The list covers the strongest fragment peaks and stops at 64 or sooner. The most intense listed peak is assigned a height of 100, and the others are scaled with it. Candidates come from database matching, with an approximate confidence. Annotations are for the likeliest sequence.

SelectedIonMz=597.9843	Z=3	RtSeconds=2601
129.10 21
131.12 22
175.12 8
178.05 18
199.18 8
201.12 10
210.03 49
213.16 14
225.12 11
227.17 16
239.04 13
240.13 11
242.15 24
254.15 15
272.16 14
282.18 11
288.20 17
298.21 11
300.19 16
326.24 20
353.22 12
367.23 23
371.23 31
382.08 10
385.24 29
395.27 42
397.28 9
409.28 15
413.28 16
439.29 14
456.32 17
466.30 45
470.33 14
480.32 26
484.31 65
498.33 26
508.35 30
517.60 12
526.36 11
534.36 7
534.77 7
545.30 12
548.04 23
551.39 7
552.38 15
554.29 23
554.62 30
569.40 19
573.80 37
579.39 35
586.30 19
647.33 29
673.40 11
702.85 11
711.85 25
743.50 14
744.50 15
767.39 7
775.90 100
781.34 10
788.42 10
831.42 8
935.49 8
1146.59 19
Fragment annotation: {"y1 +R": 175.12, "y2 +L": 288.20, "y4 +QE": 545.30, "y5 +K": 673.40, "y6 +D": 788.42, "y7 +F": 935.49, "y9 +PN": 1146.59, "y9++": 573.80, "y10++ +F": 647.33, "y11++ +E": 711.85, "y12++ +K": 775.90, "y12+++": 517.60, "b2 +LQ": 242.15, "y11-H2O++": 702.85, "y12-NH3++": 767.39, "y13-NH3++": 831.42, "b2-NH3": 225.12, "b3-NH3": 353.22}
Best match: LQKEFPNFDKQELR
Conf.: 99%
Mods: none
Chemical formula: C81H126N22O24
Monoisotopic mass: 1790.9315 Da
Neutral mass: 1790.931 Da

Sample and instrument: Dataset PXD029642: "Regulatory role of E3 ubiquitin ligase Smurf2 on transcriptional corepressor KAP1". The sample under study is from Homo sapiens. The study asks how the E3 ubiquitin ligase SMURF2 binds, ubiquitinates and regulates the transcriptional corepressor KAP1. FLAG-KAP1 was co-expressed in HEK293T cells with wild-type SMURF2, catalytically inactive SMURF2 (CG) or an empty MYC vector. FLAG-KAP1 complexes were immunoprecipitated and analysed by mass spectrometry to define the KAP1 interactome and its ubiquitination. Sample details: strain: HEK293T; material: cells; genotype: FLAG-KAP1 overexpression. Digestion was done with trypsin. The spectra come from Q Exactive, and fragmentation was by HCD.